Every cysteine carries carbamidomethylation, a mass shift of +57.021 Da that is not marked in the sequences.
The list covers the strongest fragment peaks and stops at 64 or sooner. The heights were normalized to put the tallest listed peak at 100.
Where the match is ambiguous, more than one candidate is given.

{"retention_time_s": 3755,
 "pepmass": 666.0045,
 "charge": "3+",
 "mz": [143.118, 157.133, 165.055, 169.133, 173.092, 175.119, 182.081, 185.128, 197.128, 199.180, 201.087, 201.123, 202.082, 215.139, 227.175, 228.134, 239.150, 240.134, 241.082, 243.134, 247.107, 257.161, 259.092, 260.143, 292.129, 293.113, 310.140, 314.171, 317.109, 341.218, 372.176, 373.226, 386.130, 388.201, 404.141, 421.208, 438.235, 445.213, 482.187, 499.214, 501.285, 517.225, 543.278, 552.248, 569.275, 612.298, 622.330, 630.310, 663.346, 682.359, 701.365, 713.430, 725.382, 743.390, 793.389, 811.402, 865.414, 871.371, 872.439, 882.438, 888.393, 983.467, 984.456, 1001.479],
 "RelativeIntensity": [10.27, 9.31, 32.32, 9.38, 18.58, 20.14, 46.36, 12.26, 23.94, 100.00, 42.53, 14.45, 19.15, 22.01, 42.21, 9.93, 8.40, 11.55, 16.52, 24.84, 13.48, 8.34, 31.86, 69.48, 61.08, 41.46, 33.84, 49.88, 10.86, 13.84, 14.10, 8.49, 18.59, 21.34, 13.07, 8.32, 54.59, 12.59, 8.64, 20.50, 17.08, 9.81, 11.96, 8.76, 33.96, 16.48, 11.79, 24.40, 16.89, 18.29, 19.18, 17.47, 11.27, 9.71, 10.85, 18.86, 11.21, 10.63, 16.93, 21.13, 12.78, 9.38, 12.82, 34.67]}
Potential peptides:
1) IINSDSIEEIAEIMKQY (prob. 0.99)
Modified residues: none
Formula: C87H142N20O31S
Calculated mass: 1994.9871 Da
Error: +2.3 ppm
Bond coverage: 14 of 16
Protein: Phosphotransferase enzyme II, A component (VSAL_II0825, B6ES93)
Position in protein: 133-149
Taxon: Aliivibrio salmonicida
Fragment annotation: 157.133 -> int. IA-28, 173.092 -> int. AE-28, 182.081 -> y1, 185.128 -> int. IA, 199.180 -> a2, 201.087 -> int. AE, 201.123 -> int. SI, 202.082 -> int. NS, 215.139 -> int. IE-28, 227.175 -> b2, 228.134 -> int. IN, 241.082 -> int. EE-18, 243.134 -> int. IE, 257.161 -> int. KQ, 259.092 -> int. EE, 260.143 -> int. MK, 292.129 -> y2-18, 293.113 -> y2-17, 310.140 -> y2, 314.171 -> int. EIA, 317.109 -> int. NSD, 341.218 -> b3, 372.176 -> int. IEE, 373.226 -> int. IMK, 388.201 -> int. MKQ, 404.141 -> int. NSDS, 421.208 -> y3-17, 438.235 -> y3, 445.213 -> int. AEIM, 501.285 -> int. IMKQ, 543.278 -> b5, 552.248 -> y4-17, 569.275 -> y4, 612.298 -> b6-18, 630.310 -> b6, 682.359 -> y5, 725.382 -> b7-18, 743.390 -> b7, 793.389 -> y6-18, 811.402 -> y6, 865.414 -> y7-17, 872.439 -> b8, 882.438 -> y7, 983.467 -> b9-18, 984.456 -> b9-17, 1001.479 -> b9

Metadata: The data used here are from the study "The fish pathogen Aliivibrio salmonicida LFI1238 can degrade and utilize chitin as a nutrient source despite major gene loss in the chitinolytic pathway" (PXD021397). Derived from Aliivibrio salmonicida LFI1238. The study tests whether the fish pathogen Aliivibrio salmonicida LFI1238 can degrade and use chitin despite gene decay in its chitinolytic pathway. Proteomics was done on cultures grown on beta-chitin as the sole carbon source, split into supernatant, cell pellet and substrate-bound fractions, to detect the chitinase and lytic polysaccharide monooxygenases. Recorded for this sample: strain: LFI1238; medium: minimal medium with 1% beta-chitin as sole carbon source; time: mid-exponential phase. Proteins were digested with trypsin. Spectra were acquired by HCD fragmentation; the instrument was Q Exactive.